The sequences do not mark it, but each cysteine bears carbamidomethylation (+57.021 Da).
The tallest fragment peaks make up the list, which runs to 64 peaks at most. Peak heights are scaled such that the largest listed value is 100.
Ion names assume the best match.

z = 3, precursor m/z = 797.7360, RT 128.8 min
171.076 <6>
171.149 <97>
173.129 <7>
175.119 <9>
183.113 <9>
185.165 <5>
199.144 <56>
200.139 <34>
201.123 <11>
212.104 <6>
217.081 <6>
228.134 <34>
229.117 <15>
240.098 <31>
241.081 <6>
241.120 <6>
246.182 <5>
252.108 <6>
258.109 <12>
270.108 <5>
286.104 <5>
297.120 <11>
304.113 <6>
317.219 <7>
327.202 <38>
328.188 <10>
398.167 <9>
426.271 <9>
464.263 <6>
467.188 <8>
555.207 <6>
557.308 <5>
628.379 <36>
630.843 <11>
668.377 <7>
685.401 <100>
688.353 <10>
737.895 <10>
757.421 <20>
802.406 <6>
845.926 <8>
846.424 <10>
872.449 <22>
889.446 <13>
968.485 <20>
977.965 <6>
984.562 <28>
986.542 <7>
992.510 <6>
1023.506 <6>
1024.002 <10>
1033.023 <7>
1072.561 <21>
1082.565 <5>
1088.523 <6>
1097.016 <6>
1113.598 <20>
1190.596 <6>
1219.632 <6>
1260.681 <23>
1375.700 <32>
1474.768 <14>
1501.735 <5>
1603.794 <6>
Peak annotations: y2 = 246.182 | y3 = 317.219 | y6 = 685.401 | y8 = 984.562 | y9 = 1113.598 | y9^2 = 557.308 | y10 = 1260.681 | y10^2 = 630.843 | y11 = 1375.700 | y11^2 = 688.353 | y12 = 1474.768 | y12^2 = 737.895 | y13 = 1603.794 | y13^2 = 802.406 | y14^2 = 845.926 | y15^2 = 889.446 | y17^2 = 968.485 | y19^2 = 1097.016 | b2 = 199.144 | b3 = 328.188 | y6-NH3 = 668.377 | y18-H2O^2 = 1023.506 | y18-NH3^2 = 1024.002 | y19-NH3^2 = 1088.523 | a2 = 171.149 | internal VE-CO = 201.123 | internal SE = 217.081 | internal VE = 229.117 | internal EQ-H2O = 240.098 | internal EQ = 258.109 | internal SSE-H2O = 286.104 | internal SSE = 304.113 | y14^2 isotope = 846.424
Peptide: VVEQGTSSEVDFEWIPRDAVK (99%)
Modified residues: none
Elemental formula: C106H163N27O36
Backbone bonds with an ion: 14 of 20
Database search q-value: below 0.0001
Source protein: Translocon-associated protein subunit alpha (trap-1, Q95XT5)
Location: 215-235

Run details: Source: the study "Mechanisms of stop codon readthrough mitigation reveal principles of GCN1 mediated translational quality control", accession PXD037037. Organisms in this study: Caenorhabditis elegans and Homo sapiens. The digestion used trypsin. The mass spectrometer used was Q Exactive HF, with HCD as the fragmentation method.